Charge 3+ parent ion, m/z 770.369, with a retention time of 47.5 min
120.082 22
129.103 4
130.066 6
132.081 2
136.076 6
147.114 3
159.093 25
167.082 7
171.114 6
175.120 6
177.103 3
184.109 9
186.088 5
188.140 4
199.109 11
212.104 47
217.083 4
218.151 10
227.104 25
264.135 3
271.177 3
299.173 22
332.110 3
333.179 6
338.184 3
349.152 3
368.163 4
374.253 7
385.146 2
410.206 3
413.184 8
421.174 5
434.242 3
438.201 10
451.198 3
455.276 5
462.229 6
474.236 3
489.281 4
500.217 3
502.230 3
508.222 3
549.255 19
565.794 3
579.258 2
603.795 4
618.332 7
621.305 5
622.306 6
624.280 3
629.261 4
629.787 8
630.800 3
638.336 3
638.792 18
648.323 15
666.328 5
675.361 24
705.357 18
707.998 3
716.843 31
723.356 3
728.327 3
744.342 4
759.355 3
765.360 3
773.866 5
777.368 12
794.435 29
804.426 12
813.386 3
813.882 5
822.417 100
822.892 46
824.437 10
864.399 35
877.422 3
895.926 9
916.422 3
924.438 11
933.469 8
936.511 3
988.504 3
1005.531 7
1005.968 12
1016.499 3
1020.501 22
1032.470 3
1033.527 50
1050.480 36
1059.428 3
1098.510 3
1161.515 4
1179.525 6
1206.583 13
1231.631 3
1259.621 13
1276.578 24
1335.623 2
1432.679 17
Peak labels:
* 147.114 = y1
* 218.151 = y2
* 333.179 = y3
* 549.255 = y5
* 648.323 = y6
* 777.368 = y7
* 864.399 = y8
* 1050.480 = y9
* 1179.525 = y10
* 1276.578 = y11
* 638.792 = y11++
* 744.342 = y13++
* 455.276 = b4
* 675.361 = b6
* 338.184 = b6++
* 1033.527 = b9
* 565.794 = b10++
* 1259.621 = b11
* 723.356 = b12++
* 924.438 = b16++
* 129.103 = y1-H2O
* 759.355 = y7-H2O
* 1032.470 = y9-H2O
* 1161.515 = y10-H2O
* 629.787 = y11-H2O++
* 804.426 = b7-H2O
* 1016.499 = b9-NH3
* 621.305 = b11-H2O++
* 1005.531 = a9
* 1231.631 = a11
* 171.114 = int(LG)
* 184.109 = int(PN-CO)
* 186.088 = int(GQ)
* 199.109 = int(PE-CO)
* 212.104 = int(PN)
* 217.083 = int(SE)
* 227.104 = int(PE)
* 299.173 = int(LGQ)
* 332.110 = int(SED)
* 349.152 = int(GQY)
* 368.163 = int(YGF)
* 413.184 = int(PEW)
* 438.201 = int(PNPE)
* 500.217 = int(PEWS)
* 502.230 = int(WSEV)
* 624.280 = int(PNPEW)
* 629.261 = int(PEWSE)
* 728.327 = int(PEWSEV)
* 120.082 = immonium F
* 136.076 = immonium Y
* 159.093 = immonium W
Call: RLGQYGFPNPEWSEVSEDAK
Match probability: 99%
Protein: MAP kinase-activated protein kinase 3 (MAPKAPK3, Q16644) | Protein's organism: Homo sapiens | Observed mass: 2308.085 Da

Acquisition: The sample analysed here came from Homo sapiens. The technique used to fragment the peptides was HCD.